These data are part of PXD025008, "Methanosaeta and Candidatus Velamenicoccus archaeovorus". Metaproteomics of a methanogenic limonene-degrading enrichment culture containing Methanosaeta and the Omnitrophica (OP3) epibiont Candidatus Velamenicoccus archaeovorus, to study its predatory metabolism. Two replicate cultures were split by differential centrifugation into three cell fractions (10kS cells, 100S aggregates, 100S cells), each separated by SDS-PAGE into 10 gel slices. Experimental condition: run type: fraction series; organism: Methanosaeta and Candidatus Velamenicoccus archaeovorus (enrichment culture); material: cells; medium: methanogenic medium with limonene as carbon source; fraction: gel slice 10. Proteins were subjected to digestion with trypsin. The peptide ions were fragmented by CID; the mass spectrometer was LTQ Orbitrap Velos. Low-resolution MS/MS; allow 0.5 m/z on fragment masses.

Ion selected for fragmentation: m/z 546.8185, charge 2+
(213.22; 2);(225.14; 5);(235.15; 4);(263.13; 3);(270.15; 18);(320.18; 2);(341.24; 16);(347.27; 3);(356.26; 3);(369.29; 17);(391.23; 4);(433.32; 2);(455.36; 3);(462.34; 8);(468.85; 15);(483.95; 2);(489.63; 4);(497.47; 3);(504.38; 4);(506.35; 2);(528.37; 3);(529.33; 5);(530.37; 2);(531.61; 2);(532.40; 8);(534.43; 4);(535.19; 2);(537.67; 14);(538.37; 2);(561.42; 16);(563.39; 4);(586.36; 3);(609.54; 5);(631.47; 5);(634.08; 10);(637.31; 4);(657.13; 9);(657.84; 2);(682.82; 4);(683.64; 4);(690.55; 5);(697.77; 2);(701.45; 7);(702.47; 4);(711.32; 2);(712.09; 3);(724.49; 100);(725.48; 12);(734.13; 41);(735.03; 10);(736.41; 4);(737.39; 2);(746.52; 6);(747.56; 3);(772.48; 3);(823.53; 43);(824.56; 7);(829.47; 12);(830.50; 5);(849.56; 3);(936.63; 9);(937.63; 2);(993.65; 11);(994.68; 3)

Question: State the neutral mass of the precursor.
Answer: 1091.622 Da, obtained as 2 × (m/z − 1.00728).

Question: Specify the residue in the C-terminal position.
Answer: It is lysine (K).

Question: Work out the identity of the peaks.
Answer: 347.27 -> y3 +SLK, 462.34 -> y4 +D, 561.42 -> y5 +V, 724.49 -> y6 +Y, 823.53 -> y7 +V, 936.63 -> y8 +L, 468.85 -> y8^2+, 993.65 -> y9 +G, 270.15 -> b3 +VGL, 369.29 -> b4 +V, 532.40 -> b5 +Y, 631.47 -> b6 +V, 746.52 -> b7 +D, 341.24 -> a4, 504.38 -> a5, 537.67 -> precursor-H2O^2+, 725.48 -> y6 iso1, 747.56 -> b7 iso1, 824.56 -> y7 iso1, 937.63 -> y8 iso1, 994.68 -> y9 iso1

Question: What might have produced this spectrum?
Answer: {"VGLVYVDSLK": 0.99}

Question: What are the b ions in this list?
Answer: b3, b4, b5, b6 and b7.

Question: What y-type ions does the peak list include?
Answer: y3, y4, y5, y6, y7, y8 and y9.